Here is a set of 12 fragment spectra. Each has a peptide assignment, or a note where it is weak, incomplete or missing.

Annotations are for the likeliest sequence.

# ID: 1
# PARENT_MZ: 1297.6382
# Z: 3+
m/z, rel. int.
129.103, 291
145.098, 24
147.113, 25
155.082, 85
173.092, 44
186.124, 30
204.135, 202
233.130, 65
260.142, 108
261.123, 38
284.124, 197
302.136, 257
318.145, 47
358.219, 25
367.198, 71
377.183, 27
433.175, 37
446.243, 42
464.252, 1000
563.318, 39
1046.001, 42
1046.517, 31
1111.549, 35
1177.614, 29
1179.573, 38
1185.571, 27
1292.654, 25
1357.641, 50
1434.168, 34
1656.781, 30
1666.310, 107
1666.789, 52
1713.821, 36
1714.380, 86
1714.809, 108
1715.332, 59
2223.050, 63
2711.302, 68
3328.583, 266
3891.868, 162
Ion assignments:
- 464.252: y4
- 129.103: y1-H2O
- 302.136: b3
- 204.135: y2
- 284.124: b3-H2O
- 260.142: int. MK
- 155.082: b2-H2O
- 367.198: y3
- 2711.302: b24
- 233.130: int. PY-CO
- 318.145: int. PYG
- 173.092: b2
- 1046.001: b18^2
- 446.243: y4-H2O
- 563.318: y5
- 1179.573: y11
- 261.123: int. PY
- 433.175: b4
- 1713.821: b31^2
- 1111.549: b19^2
- 186.124: y2-H2O
- 1177.614: b10
- 377.183: int. FGTA
- 147.113: y1
- 1292.654: y12
- 145.098: a2
First choice: ATEMKPFLMKPNHHELGEMFGTAITSVEEAVPYGK with an M+1 precursor (confidence 0.55) or ATEMKPFLMKPN(+0.98)HHELGEMFGTAITSVEEAVPYGK (confidence 0.30)
A deamidated peptide is hard to tell from a heavier isotope of the unmodified one.

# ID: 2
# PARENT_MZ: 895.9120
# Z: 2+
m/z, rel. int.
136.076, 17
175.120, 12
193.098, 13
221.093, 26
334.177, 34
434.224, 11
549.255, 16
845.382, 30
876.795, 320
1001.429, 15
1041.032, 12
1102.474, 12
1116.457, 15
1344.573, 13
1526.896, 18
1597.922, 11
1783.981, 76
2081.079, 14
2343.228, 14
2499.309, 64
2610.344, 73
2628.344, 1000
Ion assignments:
- 334.177: b3
- 221.093: b2
- 136.076: imm Y
- 549.255: y5
- 1001.429: y9
- 1116.457: y10
- 1344.573: y12
- 193.098: a2
- 434.224: y4
First choice: GYLIDLDGTMYN(+0.98)GTEK (confidence 0.90)

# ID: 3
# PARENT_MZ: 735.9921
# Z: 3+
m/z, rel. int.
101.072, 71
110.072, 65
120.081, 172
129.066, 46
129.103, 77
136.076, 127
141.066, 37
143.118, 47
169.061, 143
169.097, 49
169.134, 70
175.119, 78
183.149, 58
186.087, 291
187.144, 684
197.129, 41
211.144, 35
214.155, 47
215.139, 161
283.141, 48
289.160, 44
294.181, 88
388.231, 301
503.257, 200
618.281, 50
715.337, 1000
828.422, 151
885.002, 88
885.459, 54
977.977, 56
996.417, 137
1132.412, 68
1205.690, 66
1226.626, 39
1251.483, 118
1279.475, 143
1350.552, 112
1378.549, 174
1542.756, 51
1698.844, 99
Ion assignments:
- 715.337: y7
- 187.144: a2
- 388.231: y4
- 503.257: y5
- 1378.549: b12
- 120.081: imm F
- 215.139: b2
- 828.422: y8
- 1279.475: b11
- 996.417: y18^2
- 1251.483: a11
- 1350.552: a12
- 175.119: y1
- 1132.412: b10
- 183.149: int. IP-CO
- 618.281: y6
- 289.160: y3
- 197.129: b2-H2O
- 211.144: int. IP
First choice: TLSNEEGFESFVIPDDVGGR with a calcium ion in place of two protons (+37.947 Da); the site is not settled (confidence 0.90)

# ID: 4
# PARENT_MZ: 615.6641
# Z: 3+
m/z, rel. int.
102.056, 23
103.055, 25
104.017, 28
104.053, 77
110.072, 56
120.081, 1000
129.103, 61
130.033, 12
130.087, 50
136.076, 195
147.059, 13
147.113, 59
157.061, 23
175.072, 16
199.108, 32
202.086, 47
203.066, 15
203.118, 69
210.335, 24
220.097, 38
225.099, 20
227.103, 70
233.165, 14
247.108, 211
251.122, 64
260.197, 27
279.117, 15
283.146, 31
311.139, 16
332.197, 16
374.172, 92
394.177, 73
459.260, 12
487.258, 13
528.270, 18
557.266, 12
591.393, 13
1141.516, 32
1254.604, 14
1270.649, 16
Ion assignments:
- 120.081: imm F
- 129.103: y1-H2O
- 147.113: y1
- 110.072: imm H
- 130.087: y1-NH3
- 1141.516: b11
- 260.197: y2
- 225.099: int. HS
- 175.072: a2
- 332.197: int. LFA
- 203.066: b2
- 1254.604: b12
- 591.393: y5
First choice: SDGGVHSHINHLFALLK (confidence 0.80)

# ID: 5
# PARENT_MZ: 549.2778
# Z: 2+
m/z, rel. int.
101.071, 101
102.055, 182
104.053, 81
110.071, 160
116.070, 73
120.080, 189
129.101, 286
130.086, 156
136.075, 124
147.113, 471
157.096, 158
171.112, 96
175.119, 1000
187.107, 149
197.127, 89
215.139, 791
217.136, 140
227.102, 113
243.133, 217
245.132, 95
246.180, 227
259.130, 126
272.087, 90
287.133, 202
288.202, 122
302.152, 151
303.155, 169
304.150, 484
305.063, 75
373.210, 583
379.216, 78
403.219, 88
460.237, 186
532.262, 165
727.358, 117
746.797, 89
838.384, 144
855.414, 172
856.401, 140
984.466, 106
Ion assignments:
- 215.139: a2
- 373.210: y3
- 147.113: y1
- 129.101: y1-H2O
- 243.133: b2
- 460.237: y4
- 102.055: imm E
- 855.414: y8
- 130.086: y1-NH3
- 838.384: y8-NH3
- 259.130: y2-NH3
- 727.358: y7
- 984.466: y9
- 101.071: imm Q
First choice: LEQN(-17.03)GLSPEK (confidence 0.65)

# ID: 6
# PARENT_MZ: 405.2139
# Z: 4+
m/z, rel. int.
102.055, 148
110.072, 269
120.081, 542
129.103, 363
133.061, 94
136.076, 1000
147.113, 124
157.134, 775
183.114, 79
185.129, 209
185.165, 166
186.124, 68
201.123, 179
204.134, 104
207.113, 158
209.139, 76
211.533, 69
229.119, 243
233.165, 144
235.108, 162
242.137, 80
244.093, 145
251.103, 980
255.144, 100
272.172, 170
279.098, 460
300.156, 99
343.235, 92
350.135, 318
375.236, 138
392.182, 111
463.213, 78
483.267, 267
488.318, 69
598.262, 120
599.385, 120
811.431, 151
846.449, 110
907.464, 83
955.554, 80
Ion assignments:
- 110.072: imm H
- 483.267: y4
- 272.172: y2
- 102.055: imm E
- 255.144: y2-NH3
- 907.464: b10
- 242.137: y4^2
First choice: AGATVHELAGVEPNPR (confidence 0.60)

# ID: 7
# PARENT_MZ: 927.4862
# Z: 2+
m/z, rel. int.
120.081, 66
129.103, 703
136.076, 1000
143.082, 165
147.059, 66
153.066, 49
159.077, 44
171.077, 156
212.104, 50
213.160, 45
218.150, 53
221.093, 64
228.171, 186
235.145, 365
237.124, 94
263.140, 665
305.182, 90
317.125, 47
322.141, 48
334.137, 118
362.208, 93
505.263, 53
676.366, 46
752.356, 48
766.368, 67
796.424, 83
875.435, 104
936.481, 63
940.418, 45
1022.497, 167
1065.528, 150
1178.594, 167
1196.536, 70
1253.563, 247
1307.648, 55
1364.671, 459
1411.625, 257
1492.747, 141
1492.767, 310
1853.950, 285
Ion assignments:
- 136.076: imm Y
- 129.103: y1-H2O
- 263.140: b2
- 1364.671: y13
- 235.145: a2
- 1492.767: y14
- 228.171: int. VK
- 1065.528: y10
- 362.208: b3
- 305.182: y3
- 796.424: y15^2
- 766.368: y7
- 120.081: imm F
- 936.481: y9
- 1307.648: y12
- 505.263: y5
- 218.150: y2
- 676.366: b6
- 159.077: int. SA
First choice: VYVKGELEGINFGE(+14.02)SAK (confidence 0.85)

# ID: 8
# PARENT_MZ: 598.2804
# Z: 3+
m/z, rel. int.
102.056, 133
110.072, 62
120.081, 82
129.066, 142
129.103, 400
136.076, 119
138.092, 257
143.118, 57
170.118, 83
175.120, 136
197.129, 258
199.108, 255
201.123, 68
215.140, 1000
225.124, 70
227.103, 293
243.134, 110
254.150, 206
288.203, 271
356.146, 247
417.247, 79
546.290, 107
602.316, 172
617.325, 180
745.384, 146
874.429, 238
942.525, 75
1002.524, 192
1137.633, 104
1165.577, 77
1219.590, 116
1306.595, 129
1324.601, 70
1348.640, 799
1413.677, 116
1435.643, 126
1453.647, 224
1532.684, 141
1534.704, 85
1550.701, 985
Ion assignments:
- 129.103: y1-H2O
- 138.092: y2^2
- 102.056: imm E
- 1534.704: y14
First choice: KEGGTETQQIDSDQQK with an M+1 precursor (confidence 0.15) or KEGGTETQ(+0.98)QIDSDQQK (confidence 0.10) or KEGGTETQQ(+0.98)IDSDQQK (confidence 0.05) or KEGGTETQQIDSDQQ(+0.98)K (confidence 0.05)
A deamidated peptide is hard to tell from a heavier isotope of the unmodified one.

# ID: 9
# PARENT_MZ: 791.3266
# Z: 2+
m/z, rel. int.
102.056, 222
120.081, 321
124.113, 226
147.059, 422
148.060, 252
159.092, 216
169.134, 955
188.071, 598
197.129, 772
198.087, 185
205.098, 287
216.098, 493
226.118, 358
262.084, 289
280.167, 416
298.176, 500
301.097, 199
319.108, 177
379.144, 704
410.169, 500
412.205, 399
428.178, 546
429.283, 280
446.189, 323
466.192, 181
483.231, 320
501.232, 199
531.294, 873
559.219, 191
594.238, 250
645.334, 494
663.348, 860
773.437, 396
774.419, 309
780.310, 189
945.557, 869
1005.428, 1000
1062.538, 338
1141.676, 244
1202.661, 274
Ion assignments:
- 1005.428: y8
- 379.144: y2
- 428.178: b4-H2O
- 216.098: int. AGS
- 446.189: b4
- 205.098: y1
- 594.238: y5
- 102.056: a1
- 159.092: imm W
- 301.097: int. GSC[+71.0371]-H2O
- 559.219: b5-H2O
- 780.310: y6
- 198.087: int. AGS-H2O
- 319.108: int. GSC[+71.0371]
First choice: ETNTMPQWAGSC[+71.0371]W (confidence 0.90)

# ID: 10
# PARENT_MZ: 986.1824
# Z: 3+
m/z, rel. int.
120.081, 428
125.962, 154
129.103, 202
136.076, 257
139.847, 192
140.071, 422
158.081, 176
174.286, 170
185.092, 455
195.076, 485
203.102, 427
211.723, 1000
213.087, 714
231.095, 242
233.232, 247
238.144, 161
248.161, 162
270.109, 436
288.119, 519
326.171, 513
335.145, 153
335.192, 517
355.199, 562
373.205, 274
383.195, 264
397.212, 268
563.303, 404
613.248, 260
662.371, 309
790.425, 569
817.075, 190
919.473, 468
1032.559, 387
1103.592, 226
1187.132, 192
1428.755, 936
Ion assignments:
- 1428.755: y13
- 213.087: b2-H2O
- 790.425: y7
- 288.119: b3
- 335.192: y3
- 326.171: int. LPD
- 919.473: y8
- 270.109: b3-H2O
- 120.081: imm F
- 203.102: a2
- 563.303: y5
- 1032.559: y9
- 662.371: y6
- 383.195: b4-H2O
- 613.248: b6-H2O
- 231.095: b2
- 1103.592: y10
- 129.103: y1-H2O
- 248.161: y2
First choice: ETGLDDITFVHVSLPDLALEQVDISTK with an M+1 precursor (confidence 0.90)

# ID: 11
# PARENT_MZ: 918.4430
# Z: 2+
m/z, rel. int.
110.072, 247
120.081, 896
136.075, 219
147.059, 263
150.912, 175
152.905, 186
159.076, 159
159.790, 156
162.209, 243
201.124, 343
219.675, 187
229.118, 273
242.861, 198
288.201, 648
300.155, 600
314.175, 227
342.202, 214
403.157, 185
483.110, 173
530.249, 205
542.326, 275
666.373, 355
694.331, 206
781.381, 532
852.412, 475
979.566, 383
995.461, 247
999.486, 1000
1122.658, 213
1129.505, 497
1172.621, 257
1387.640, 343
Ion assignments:
- 999.486: y9
- 120.081: imm F
- 288.201: y2
- 300.155: b3
- 781.381: y7
- 852.412: y8
- 201.124: int. DL-CO
- 1387.640: y12
- 229.118: int. DL
- 694.331: y12^2
- 530.249: b5-H2O
- 159.076: a2
First choice: GELFTC[+71.0371]LFASSGFDLR with an M+2 precursor (confidence 0.70)

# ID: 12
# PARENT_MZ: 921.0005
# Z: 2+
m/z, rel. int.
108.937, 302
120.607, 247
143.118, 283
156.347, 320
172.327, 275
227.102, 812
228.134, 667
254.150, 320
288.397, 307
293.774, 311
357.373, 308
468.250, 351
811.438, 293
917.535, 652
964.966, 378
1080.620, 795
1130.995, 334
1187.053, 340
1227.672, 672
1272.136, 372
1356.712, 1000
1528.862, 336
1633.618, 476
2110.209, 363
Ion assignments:
- 1356.712: y12
- 1080.620: y10
- 1227.672: y11
- 917.535: y9
- 468.250: b5-NH3
- 254.150: b3-H2O
First choice: GTLNVEFYPVLVGSAFK (confidence 0.90)

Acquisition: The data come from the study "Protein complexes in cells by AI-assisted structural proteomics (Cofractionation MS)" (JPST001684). The sample was taken from Bacillus subtilis subsp. subtilis str. 168. Digestion: trypsin. These spectra were measured on Q Exactive.